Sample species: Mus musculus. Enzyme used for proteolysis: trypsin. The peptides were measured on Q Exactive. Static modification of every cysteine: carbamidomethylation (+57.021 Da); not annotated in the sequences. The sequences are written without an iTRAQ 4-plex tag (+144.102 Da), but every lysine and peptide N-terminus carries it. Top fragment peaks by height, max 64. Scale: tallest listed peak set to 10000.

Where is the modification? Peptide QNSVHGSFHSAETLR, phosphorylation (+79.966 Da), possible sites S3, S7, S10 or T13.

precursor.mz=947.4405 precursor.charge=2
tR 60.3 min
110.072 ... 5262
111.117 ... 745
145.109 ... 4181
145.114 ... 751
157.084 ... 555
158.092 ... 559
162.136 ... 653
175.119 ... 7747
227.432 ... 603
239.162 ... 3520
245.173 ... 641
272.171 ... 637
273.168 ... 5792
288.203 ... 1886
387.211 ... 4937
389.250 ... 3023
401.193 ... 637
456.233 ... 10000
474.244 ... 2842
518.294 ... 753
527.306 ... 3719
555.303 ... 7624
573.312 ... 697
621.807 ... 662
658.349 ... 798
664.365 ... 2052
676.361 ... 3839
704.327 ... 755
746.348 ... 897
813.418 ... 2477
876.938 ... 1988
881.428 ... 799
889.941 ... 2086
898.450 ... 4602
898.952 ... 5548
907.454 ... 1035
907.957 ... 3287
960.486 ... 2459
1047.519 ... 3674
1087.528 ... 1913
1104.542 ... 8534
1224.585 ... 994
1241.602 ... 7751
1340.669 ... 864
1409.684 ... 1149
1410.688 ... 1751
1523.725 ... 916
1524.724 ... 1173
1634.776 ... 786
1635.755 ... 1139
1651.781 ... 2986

The assignment to S3 agrees with y9 at 1047.519, y10 at 1104.542 and y11 at 1241.602, while the assignment to S7 does not. y6 at 676.361, y10 at 1104.542 and y11 at 1241.602: consistent with S3, not with S10. The evidence from y6 at 676.361, y10 at 1104.542 and y11 at 1241.602 fits S3 and not T13. So it is S3: QNS[Phospho]VHGSFHSAETLR.

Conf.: secure, 99%
Fragment ions:
mz,ion
110.07,imm. H
145.11,tag ion
158.09,y1-NH3
175.12,y1
245.17,a1
273.17,b1
288.20,y2
387.21,b2
389.25,y3
456.23,b3-H3PO4
518.29,y4
555.30,b4-H3PO4
658.35,y6-H2O
676.36,y6
704.33,b12-H3PO4++
813.42,y7
898.45,prec-H3PO4++
898.95,prec-H3PO4++ isotope
960.49,y8
1047.52,y9
1104.54,y10
1224.59,y11-NH3
1241.60,y11
1340.67,y12
1409.68,y13-H3PO4
1410.69,y13-H3PO4 isotope
1523.73,y14-H3PO4
1524.72,y14-H3PO4 isotope